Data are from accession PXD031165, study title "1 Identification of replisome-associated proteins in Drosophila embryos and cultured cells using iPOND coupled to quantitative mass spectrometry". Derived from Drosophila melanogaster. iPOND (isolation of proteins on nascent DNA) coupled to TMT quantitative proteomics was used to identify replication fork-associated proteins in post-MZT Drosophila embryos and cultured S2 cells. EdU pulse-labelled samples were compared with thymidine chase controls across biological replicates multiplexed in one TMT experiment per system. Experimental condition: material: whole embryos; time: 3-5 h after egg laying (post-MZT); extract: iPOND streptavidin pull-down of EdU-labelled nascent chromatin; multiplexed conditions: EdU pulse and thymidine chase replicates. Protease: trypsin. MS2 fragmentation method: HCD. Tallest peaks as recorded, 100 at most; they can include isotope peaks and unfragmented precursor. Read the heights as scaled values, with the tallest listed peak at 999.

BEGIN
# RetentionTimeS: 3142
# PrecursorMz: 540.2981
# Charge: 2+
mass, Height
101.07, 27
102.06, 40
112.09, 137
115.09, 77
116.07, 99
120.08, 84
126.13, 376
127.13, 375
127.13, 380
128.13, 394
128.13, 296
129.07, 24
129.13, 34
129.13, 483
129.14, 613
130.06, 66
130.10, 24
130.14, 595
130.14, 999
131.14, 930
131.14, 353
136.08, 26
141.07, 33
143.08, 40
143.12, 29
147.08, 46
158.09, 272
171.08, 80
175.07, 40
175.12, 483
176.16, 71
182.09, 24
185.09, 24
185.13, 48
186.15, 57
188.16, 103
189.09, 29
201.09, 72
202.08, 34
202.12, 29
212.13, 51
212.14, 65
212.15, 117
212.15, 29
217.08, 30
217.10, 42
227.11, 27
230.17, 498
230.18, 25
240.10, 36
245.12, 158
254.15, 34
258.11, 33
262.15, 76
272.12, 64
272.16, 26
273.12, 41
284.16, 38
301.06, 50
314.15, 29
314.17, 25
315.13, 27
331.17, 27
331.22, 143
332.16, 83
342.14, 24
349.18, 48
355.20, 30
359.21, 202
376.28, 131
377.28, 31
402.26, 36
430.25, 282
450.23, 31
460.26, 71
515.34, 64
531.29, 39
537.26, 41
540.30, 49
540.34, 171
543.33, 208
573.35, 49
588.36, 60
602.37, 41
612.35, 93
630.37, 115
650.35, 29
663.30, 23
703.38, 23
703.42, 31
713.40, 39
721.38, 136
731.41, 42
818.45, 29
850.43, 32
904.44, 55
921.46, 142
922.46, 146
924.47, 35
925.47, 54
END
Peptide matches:
- (tmt)-EALSTSSR (high)
- (tmt)-TELASSSR (very low)
More than one sequence is compatible with the scan.
Modifications: a TMT 6/10/11-plex tag on the N-terminus
Molecular formula: C41[13C]4H79N12[15N]O17
Share of listed intensity explained: 78%
Backbone bonds with an ion: 7 of 7
Observed mass: 1078.582 Da
Order taken from the database: none
Marked peaks under the best match:
m/z 102.06: imm E
m/z 112.09: imm R-NH3
m/z 126.13: tag reporter
m/z 127.13: tag reporter
m/z 127.13: tag reporter
m/z 128.13: tag reporter
m/z 128.13: tag reporter
m/z 129.13: tag reporter
m/z 129.13: tag reporter
m/z 129.14: tag reporter
m/z 130.14: tag reporter
m/z 130.14: tag reporter
m/z 131.14: tag reporter
m/z 131.14: tag reporter
m/z 147.08: internal SS-CO
m/z 158.09: y1-NH3
m/z 171.08: internal ST-H2O
m/z 175.07: internal SS
m/z 175.12: y1
m/z 185.13: internal AL
m/z 189.09: internal ST
m/z 230.17: whole tag
m/z 245.12: y2-NH3
m/z 254.15: internal ALS-H2O
m/z 262.15: y2
m/z 272.16: internal ALS
m/z 331.17: y3-H2O
m/z 331.22: a1
m/z 332.16: y3-NH3
m/z 349.18: y3
m/z 359.21: b1
m/z 402.26: a2
m/z 430.25: b2
m/z 450.23: y4
m/z 515.34: a3
m/z 531.29: parent-H2O 2+
m/z 537.26: y5
m/z 540.30: parent 2+
m/z 543.33: b3
m/z 602.37: a4
m/z 612.35: b4-H2O
m/z 630.37: b4
m/z 650.35: y6
m/z 703.38: y7-H2O
m/z 703.42: a5
m/z 713.40: b5-H2O
m/z 721.38: y7
m/z 731.41: b5
m/z 818.45: b6